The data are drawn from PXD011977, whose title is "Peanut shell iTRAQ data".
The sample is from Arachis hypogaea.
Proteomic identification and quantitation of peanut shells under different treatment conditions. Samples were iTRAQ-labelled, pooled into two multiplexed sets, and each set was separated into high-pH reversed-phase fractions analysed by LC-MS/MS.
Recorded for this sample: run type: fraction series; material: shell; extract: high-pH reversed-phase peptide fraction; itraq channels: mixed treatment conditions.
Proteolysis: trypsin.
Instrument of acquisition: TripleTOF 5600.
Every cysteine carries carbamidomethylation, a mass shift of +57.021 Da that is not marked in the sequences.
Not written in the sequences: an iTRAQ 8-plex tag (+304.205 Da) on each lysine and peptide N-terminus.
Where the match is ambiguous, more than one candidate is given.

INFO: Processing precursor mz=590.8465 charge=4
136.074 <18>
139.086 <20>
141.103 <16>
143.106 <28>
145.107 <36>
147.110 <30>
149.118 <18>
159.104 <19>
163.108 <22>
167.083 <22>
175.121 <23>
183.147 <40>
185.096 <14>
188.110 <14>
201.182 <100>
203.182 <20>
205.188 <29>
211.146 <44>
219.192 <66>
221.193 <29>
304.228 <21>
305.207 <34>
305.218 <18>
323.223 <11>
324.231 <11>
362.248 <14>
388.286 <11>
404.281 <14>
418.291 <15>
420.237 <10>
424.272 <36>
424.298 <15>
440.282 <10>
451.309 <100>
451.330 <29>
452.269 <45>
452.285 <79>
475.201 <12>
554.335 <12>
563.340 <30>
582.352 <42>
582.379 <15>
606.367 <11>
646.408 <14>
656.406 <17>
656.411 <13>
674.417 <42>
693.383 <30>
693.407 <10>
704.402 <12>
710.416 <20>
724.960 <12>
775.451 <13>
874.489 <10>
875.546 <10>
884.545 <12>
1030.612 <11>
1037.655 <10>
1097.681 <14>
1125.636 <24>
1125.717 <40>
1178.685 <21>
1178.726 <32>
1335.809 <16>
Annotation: y1 +K 451.31 | y2 +M 582.35 | y3 +Q 710.42 | b1 +F 452.29 | b3 +PG 606.37 | b4 +S 693.38 | b5 +K 1125.72 | b5^2 563.34 | b7 +PI 1335.81 | b8^2 +L 724.96 | b5-H2O^2 554.34 | a1 424.30 | a5 1097.68 | internal PIL 324.23 | internal PGSK 674.42 | internal PGSKPI 884.55 | intact tag 305.21
Possible identities:
  FPGSKPILTTQMK, probability 99%
Calculated monoisotopic mass: 2359.4066 Da
Error: -21.0 ppm
Explained intensity: 33%
Bond coverage: 9 of 12
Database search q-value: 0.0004
Neutral mass: 2359.357 Da
Order not shown by the fragments: P2-G3, P6-I7